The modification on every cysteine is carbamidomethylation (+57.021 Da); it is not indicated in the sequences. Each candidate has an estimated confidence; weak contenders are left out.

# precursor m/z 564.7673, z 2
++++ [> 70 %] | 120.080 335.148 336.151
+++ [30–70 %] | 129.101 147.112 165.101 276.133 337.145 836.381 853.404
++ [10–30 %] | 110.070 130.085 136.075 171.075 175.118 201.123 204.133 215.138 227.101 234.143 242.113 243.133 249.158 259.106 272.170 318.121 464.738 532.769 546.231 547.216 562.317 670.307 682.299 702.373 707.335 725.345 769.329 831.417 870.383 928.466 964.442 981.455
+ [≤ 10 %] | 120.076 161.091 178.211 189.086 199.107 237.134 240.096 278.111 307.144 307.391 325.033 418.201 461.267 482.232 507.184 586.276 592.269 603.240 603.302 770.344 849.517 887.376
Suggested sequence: FQQM[+31.9898]TNLSK
Probability: 90%
Modifications: dioxidation on M4 | Calculated monoisotopic mass: 1127.5281 Da | Intensity explained: 38% | Bond coverage: 7 of 8
Peak annotations: 147.112 y1+, 234.143 y2+, 461.267 y4+, 562.317 y5+, 725.345 y6+, 853.404 y7+, 981.455 y8+, 276.133 b2+, 129.101 y1-H2O+, 130.085 y1-NH3+, 707.335 y6-H2O+, 836.381 y7-NH3+, 418.201 y7-H2O++, 964.442 y8-NH3+, 482.232 y8-H2O++, 259.106 b2-NH3+, 507.184 internal QM[+31.9898]TN, 120.080 imm(F)

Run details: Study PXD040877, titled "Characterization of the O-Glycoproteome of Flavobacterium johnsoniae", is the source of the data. The sample under study is from Flavobacterium johnsoniae UW101. Experimental condition: strain: UW101; material: soluble fraction; extract: SDS-PAGE gel bands, trypsin digest. Digestion protease: trypsin. Note that the instrument was Orbitrap Fusion Lumos.